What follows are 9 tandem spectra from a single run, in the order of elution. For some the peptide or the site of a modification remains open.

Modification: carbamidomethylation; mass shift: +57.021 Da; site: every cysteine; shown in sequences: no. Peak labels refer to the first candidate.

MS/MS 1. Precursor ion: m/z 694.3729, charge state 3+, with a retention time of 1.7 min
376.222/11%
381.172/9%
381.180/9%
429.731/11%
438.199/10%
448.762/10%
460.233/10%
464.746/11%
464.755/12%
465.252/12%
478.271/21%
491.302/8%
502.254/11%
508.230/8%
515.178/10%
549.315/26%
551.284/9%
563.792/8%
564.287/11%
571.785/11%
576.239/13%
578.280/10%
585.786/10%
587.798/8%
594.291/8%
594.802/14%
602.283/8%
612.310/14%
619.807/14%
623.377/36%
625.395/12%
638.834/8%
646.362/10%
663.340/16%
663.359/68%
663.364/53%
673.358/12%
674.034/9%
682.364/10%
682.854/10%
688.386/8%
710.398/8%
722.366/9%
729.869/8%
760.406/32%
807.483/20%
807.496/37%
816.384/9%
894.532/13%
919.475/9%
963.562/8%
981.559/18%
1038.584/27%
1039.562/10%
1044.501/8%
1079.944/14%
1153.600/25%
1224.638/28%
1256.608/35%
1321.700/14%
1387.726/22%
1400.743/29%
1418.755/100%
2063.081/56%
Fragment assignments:
* 623.377 = y5
* 807.496 = y7 +IA
* 894.532 = y8 +S
* 981.559 = y9 +S
* 1038.584 = y10 +G
* 1153.600 = y11 +D
* 1224.638 = y12 +A
* 1321.700 = y13 +P
* 1418.755 = y14 +P
* 478.271 = b4
* 549.315 = b5 +A
* 663.359 = b6 +N
* 760.406 = b7 +P
* 464.755 = b9²⁺ +PA
* 594.291 = b12²⁺ +DGS
* 729.869 = b15²⁺ +SIA
* 963.562 = y9-H2O
* 1400.743 = y14-H2O
* 585.786 = b12-NH3²⁺
* 1256.608 = b13-H2O
* 381.180 = internal PPAD
* 438.199 = internal PPADG
* 465.252 = b9²⁺ M+1
Possible peptides:
1. VQHIANPPADGSSIAYTLVK | 0.99
Mass error: +0.8 ppm | Matched intensity: 52%

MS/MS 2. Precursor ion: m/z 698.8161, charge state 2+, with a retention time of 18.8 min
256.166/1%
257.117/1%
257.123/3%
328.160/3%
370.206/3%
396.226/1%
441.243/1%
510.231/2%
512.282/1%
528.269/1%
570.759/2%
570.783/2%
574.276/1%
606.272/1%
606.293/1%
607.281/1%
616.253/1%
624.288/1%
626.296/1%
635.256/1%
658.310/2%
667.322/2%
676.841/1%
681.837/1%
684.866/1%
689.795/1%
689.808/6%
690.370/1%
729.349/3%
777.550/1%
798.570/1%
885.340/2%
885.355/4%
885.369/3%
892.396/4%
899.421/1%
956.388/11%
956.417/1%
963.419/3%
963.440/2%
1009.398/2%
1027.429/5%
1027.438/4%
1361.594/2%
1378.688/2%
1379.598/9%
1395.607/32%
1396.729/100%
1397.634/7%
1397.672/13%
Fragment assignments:
* 510.231 = y4
* 885.355 = y7 +M(+15.99)NN
* 956.388 = y8 +A
* 1027.429 = y9 +A
* 570.759 = y10²⁺ +L
* 606.272 = y11²⁺ +A
* 257.123 = b3 +ANA
* 370.206 = b4 +L
* 441.243 = b5 +A
* 512.282 = b6 +A
* 574.276 = y11-CH4SO²⁺
* 956.417 = b10-H2O
* 689.808 = precursor-H2O²⁺
Possible peptides:
1. ANALAAM(+15.99)NNSM(+15.99)TR | 0.99
Mass error: -4.2 ppm | Matched intensity: 17%

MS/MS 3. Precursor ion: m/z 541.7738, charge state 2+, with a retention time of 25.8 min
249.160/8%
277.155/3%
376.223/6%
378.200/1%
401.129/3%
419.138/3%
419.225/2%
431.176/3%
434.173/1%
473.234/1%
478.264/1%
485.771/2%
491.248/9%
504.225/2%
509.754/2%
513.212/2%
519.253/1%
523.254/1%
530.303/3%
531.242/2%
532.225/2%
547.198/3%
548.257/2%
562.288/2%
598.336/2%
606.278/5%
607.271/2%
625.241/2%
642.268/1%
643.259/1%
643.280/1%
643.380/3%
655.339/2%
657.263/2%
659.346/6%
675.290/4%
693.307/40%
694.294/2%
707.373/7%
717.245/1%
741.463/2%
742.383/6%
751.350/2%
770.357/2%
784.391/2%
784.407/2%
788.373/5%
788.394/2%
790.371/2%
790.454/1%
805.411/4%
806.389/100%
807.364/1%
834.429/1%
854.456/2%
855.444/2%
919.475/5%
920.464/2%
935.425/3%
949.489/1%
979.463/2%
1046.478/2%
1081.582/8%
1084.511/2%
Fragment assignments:
* 478.264 = y4
* 707.373 = y6 +TQ
* 854.456 = y7 +F
* 643.380 = y6-CH4SO
Possible peptides:
1. NNFTQM(+15.99)IAK | 0.90
Mass error: +9.6 ppm | Matched intensity: 4%

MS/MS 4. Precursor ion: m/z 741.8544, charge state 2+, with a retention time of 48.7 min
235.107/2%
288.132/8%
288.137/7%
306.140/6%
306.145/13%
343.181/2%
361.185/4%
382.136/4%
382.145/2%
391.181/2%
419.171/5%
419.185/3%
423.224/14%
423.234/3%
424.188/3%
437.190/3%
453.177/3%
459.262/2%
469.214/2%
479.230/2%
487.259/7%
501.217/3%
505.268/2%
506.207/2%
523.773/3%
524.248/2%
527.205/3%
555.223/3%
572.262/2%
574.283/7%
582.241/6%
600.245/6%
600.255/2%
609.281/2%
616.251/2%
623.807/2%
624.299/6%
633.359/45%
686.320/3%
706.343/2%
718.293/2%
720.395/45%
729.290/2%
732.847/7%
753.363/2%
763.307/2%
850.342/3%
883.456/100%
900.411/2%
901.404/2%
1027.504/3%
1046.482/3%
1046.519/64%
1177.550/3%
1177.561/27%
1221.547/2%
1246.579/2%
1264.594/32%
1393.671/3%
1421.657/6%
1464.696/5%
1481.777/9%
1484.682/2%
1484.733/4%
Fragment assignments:
* 423.224 = y3 +FEK
* 633.359 = y5 +PI
* 720.395 = y6 +S
* 883.456 = y7 +Y
* 1046.519 = y8 +Y
* 1177.561 = y9 +M
* 1264.594 = y10 +S
* 706.343 = y11²⁺ +F
* 306.145 = b3 +AFS
* 437.190 = b4 +M
* 600.245 = b5 +Y
* 763.307 = b6 +Y
* 850.342 = b7 +S
* 1246.579 = y10-H2O
* 1393.671 = y11-H2O
* 288.132 = b3-H2O
* 419.171 = b4-H2O
* 582.241 = b5-H2O
* 732.847 = precursor-H2O²⁺
* 235.107 = internal FS
* 382.145 = internal SMY
Possible peptides:
1. AFSMYYSPIFEK | 0.99
Mass error: +2.8 ppm | Matched intensity: 73%

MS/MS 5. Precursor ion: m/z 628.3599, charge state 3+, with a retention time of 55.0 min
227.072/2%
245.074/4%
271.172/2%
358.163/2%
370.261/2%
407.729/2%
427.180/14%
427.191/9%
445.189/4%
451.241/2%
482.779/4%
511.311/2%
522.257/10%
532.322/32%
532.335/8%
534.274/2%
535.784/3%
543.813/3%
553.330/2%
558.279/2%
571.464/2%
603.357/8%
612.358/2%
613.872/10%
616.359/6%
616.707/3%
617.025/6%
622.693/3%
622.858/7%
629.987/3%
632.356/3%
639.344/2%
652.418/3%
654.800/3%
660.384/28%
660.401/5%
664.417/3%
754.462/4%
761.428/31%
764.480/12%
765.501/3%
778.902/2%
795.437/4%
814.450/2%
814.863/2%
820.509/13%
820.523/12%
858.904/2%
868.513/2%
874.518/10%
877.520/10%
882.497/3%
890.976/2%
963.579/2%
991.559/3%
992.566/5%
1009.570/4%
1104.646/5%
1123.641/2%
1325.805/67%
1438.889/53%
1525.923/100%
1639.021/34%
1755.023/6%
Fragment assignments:
* 1438.889 = y13
* 1525.923 = y14 +S
* 1639.021 = y15 +L
* 877.520 = y16²⁺ +D
* 245.074 = b2 +ED
* 358.163 = b3 +L
* 445.189 = b4 +S
* 754.462 = y14-H2O²⁺
* 868.513 = y16-H2O²⁺
* 427.180 = b4-H2O
* 622.693 = precursor-NH3³⁺
Possible peptides:
1. EDLSGNDVARKLLILAR | 0.75

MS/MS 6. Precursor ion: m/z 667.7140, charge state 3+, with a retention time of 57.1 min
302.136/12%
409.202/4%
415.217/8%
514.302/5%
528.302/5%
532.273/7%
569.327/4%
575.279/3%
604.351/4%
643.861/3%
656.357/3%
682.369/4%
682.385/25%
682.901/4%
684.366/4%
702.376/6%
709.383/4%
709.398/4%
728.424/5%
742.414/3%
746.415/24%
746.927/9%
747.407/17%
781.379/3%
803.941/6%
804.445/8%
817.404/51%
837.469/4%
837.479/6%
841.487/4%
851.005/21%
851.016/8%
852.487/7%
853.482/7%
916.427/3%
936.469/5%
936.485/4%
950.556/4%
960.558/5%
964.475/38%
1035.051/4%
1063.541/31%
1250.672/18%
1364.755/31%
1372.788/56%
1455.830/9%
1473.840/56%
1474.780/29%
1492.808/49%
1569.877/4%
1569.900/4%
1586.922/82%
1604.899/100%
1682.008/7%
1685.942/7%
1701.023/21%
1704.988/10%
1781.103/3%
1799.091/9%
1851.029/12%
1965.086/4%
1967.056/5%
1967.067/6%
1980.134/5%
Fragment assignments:
* 604.351 = y5
* 960.558 = y8 +KDI
* 1372.788 = y12
* 1473.840 = y13 +T
* 1586.922 = y14 +I
* 1799.091 = y16 +VI
* 302.136 = b3 +SDV
* 415.217 = b4 +I
* 528.302 = b5 +I
* 1455.830 = y13-H2O
* 728.424 = y13-H2O²⁺
* 1569.900 = y14-NH3
* 1682.008 = y15-H2O
* 853.482 = b16-H2O²⁺
Possible peptides:
1. SDVIITPTITKDIVNIMK | 0.90
Mass error: -1.3 ppm | Matched intensity: 29%
Likely interfering peptide: KAVNTSTDFVIQLDNAIKNSYVVK, charge 4, m/z 667.61; its peaks: b5 514.302, b7 702.376, b8 817.404, b9 964.475, b10 1063.541, y11 1250.672, y14 1604.899

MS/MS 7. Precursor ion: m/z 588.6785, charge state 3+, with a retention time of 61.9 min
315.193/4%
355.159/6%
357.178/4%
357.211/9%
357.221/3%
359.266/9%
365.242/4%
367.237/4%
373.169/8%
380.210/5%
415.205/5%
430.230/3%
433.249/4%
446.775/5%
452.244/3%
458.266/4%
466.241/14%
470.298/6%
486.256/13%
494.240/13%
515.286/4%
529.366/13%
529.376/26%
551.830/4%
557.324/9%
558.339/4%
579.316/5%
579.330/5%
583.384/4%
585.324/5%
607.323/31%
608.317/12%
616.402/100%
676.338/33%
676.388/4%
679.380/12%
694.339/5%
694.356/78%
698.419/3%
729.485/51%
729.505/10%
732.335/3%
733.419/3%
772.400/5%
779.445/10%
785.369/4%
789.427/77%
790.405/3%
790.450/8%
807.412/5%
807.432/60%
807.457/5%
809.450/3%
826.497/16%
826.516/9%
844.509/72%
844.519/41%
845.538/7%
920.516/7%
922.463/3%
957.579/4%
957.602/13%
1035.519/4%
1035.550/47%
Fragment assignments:
* 359.266 = y3 +VIK
* 529.366 = y5 +GI
* 616.402 = y6 +S
* 729.485 = y7 +L
* 365.242 = y7²⁺
* 844.509 = y8 +D
* 957.602 = y9 +L
* 357.178 = b3 +DIQ
* 494.240 = b4 +H
* 607.323 = b5 +I
* 694.356 = b6 +S
* 807.432 = b7 +I
* 920.516 = b8 +L
* 1035.550 = b9 +D
* 809.450 = b15²⁺
* 826.497 = y8-H2O
* 470.298 = y9-H2O²⁺
* 676.338 = b6-H2O
* 789.427 = b7-H2O
* 790.405 = b7-NH3
* 452.244 = b8-NH3²⁺
* 466.241 = a4
* 779.445 = a7
* 357.211 = internal SGIV
* 373.169 = internal DLSG
Possible peptides:
1. DIQHISILDLSGIVIK | 0.99
Mass error: -3.2 ppm | Matched intensity: 72%

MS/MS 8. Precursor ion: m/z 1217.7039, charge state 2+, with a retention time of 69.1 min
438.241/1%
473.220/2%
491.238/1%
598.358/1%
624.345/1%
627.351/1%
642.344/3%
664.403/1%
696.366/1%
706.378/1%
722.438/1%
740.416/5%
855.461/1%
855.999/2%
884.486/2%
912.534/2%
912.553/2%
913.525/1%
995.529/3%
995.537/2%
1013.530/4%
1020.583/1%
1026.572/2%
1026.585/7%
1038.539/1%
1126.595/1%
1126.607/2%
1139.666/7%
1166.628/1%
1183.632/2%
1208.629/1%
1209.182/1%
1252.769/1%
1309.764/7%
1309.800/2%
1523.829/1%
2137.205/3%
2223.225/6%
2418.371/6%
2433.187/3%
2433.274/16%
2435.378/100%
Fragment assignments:
* 912.534 = y8
* 1026.585 = y9 +N
* 1139.666 = y10 +I
* 1252.769 = y11 +I
* 1309.764 = y12 +G
* 740.416 = b7
* 624.345 = b6-NH3
* 995.529 = b10-NH3
* 1209.182 = precursor-NH3²⁺
Possible peptides:
1. IVSVNQVSNALGIINPIEEIIAK | 0.90
Mass error: +3.7 ppm | Matched intensity: 17%

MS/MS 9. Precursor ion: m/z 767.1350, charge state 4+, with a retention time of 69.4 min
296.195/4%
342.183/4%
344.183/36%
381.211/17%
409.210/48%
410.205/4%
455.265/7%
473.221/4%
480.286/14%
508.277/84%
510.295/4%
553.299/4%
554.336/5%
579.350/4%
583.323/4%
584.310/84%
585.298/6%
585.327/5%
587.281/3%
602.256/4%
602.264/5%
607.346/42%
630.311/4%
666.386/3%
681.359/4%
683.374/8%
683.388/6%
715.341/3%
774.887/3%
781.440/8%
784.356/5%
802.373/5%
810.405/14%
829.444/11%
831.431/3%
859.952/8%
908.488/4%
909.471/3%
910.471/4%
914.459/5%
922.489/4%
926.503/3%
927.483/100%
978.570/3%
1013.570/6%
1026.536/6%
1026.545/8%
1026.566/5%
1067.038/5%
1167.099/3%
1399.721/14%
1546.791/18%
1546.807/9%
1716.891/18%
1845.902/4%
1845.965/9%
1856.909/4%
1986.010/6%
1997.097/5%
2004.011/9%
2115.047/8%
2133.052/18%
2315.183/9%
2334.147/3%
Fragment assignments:
* 553.299 = y4
* 666.386 = y5 +L
* 829.444 = y6 +Y
* 1013.570 = y8 +AI
* 381.211 = y9³⁺ +Q
* 1399.721 = y12 +SNG
* 1546.791 = y13 +F
* 1716.891 = y15 +GL
* 1845.965 = y16 +E
* 2004.011 = y18 +GT
* 2133.052 = y19 +E
* 1067.038 = y19²⁺
* 1167.099 = y21²⁺ +SL
* 914.459 = y16-H2O²⁺
* 1986.010 = y18-H2O
* 2115.047 = y19-H2O
* 2315.183 = y21-H2O
* 602.256 = b6-H2O
* 715.341 = b7-H2O
* 802.373 = b8-H2O
Possible peptides:
1. EAGNFTISLEGTEGLFSNGQAIYLYDKK | 0.90
Mass error: +2.6 ppm | Matched intensity: 23% | Protein: T9SS C-terminal target domain-containing protein (D1632_04965, A0A3M7LFJ5)

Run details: Organism of origin: Chryseobacterium nematophagum. Recorded for this sample: material: culture supernatant (secreted proteins); genotype: wild type; time: overnight culture; extract: TCA precipitation. The proteins underwent trypsin digestion. The measurements were made on timsTOF HT.